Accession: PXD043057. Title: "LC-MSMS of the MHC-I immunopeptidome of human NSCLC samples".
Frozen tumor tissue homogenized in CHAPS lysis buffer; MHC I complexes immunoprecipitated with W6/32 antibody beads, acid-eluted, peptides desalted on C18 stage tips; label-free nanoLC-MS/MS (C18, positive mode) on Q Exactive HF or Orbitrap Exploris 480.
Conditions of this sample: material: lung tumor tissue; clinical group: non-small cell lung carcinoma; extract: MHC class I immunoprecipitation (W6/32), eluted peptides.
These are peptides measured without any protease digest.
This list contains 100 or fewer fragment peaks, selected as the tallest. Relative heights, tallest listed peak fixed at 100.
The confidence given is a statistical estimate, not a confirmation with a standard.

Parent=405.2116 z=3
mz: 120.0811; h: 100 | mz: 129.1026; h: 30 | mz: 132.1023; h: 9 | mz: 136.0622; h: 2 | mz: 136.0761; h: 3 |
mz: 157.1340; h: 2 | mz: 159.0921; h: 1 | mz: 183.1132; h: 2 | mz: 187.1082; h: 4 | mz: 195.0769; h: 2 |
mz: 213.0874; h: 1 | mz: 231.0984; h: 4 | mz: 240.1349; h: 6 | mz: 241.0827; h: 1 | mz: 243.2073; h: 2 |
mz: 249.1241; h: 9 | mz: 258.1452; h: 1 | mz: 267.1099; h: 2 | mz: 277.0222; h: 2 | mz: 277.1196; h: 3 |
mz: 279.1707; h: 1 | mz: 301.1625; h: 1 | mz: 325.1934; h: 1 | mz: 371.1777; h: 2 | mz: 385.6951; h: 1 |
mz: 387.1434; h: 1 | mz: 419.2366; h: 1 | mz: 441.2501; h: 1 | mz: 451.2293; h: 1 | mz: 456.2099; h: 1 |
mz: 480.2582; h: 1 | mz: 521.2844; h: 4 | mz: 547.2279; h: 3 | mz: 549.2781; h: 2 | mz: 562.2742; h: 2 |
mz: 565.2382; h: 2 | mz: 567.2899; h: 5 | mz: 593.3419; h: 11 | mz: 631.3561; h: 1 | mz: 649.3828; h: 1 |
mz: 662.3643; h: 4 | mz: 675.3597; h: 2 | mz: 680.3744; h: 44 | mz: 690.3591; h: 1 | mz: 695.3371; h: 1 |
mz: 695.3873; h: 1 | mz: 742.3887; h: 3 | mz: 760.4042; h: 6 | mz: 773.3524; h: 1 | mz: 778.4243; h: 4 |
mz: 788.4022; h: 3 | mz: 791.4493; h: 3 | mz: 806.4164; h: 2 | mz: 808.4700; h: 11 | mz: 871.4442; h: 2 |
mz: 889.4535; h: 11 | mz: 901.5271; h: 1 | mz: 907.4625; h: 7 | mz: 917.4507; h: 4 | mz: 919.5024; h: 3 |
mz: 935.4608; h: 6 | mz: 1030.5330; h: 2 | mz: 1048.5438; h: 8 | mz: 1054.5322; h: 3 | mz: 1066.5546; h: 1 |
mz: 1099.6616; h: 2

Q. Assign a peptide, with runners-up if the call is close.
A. FEEKSGRTFL, probability 99%

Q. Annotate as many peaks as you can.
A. [(120.0811, "imm(F)"), (132.1023, "y1"), (240.1349, "internal-EK-H2O"), (249.1241, "a2"), (258.1452, "internal-EK"), (277.1196, "b2"), (279.1707, "y2"), (301.1625, "internal-SGR"), (593.3419, "y5"), (662.3643, "y6-H2O"), (680.3744, "y6"), (791.4493, "y7-NH3"), (808.4700, "y7"), (907.4625, "a8"), (917.4507, "b8-H2O"), (919.5024, "y8-H2O"), (935.4608, "b8"), (1048.5438, "y9-H2O"), (1066.5546, "y9")]